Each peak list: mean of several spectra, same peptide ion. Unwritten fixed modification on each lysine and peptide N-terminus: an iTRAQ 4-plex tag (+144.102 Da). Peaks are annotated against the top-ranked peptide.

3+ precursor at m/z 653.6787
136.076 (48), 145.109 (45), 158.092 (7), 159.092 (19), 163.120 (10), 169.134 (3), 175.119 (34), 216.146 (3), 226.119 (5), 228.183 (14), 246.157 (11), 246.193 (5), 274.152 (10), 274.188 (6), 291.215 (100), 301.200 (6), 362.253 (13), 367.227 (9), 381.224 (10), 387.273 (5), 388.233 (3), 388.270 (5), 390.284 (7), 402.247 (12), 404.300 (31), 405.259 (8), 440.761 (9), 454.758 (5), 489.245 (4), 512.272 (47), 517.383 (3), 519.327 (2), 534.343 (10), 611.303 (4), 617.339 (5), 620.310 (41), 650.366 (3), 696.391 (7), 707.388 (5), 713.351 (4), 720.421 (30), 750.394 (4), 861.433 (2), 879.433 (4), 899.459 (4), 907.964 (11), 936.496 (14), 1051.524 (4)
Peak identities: y1 175.119, y2 274.188, y3 387.273, y4 534.343, y5 720.421, y7 936.496, y8 1051.524, b1 274.152, b3 489.245, b4++ 381.224, b5++ 454.758, b6++ 512.272, b8++ 620.310, b9++ 713.351, y1-NH3 158.092, b8-H2O++ 611.303, a1 246.157, imm W 159.092, whole tag 145.109
Candidate peptides:
#1 ETNKFDTDWFIVR 99%
Modifications: only the fixed ones
Molecular formula: C85[13C]6H135N21[15N]2O25
Share of listed intensity explained: 48%
Backbone bonds with an ion: 10 of 12

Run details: The biological material was derived from Plasmodium falciparum. Method used for fragmentation: HCD.